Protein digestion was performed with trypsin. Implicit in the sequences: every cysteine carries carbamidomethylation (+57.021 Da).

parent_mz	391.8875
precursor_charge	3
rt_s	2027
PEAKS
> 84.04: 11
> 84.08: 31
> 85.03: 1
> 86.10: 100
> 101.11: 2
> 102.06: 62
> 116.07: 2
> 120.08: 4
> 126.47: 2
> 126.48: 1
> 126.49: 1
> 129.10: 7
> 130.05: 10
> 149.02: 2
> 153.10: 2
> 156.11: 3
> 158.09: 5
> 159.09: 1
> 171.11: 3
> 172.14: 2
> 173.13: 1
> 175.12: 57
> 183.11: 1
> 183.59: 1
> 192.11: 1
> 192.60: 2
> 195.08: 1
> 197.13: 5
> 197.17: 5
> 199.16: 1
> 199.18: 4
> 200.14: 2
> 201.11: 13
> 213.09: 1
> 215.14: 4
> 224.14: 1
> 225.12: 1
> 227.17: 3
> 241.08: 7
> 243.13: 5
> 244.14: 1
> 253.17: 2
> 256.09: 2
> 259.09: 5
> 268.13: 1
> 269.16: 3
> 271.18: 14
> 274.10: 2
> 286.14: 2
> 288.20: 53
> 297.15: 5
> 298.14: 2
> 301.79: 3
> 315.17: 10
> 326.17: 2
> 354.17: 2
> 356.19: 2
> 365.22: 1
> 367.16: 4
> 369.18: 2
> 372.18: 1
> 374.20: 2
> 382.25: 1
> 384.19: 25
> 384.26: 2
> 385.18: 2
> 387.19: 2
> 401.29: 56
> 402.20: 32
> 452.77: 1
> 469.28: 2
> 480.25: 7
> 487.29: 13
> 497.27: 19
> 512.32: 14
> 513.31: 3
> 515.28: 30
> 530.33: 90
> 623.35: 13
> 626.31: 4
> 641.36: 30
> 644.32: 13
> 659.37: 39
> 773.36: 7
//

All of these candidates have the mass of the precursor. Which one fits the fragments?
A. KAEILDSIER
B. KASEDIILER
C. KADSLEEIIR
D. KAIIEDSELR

C, i.e. KADSLEEIIR. Matched b and y ions by option: 2 for A, 4 for B, 12 for C and 3 for D.

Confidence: 99%
Fragment annotation: y(1) +R = 175.12, y(2) +I = 288.20, y(3) +I = 401.29, y(4) +E = 530.33, y(5) +E = 659.37, b(2) +KA = 200.14, b(3) +D = 315.17, b(4) +S = 402.20, b(5) +L = 515.28, b(6) +E = 644.32, b(7) +E = 773.36, b(7)++ = 387.19, y(1)-NH3 = 158.09, y(2)-NH3 = 271.18, y(4)-H2O = 512.32, y(4)-NH3 = 513.31, y(5)-H2O = 641.36, b(2)-NH3 = 183.11, b(3)-H2O = 297.15, b(3)-NH3 = 298.14, b(4)-H2O = 384.19, b(4)-H2O++ = 192.60, b(5)-H2O = 497.27, b(6)-H2O = 626.31, a(1) = 101.11, a(2) = 172.14, a(4) = 374.20, a(5) = 487.29, int II-CO = 199.18, int LE-CO = 215.14, int LE-H2O = 225.12, int II = 227.17, int EE-H2O = 241.08, int LE = 243.13, int ADS-H2O = 256.09, int EE = 259.09, int ADS = 274.10, int LEE-H2O = 354.17, int LEE = 372.18, immonium K-NH3 = 84.08, immonium L/I = 86.10, immonium E = 102.06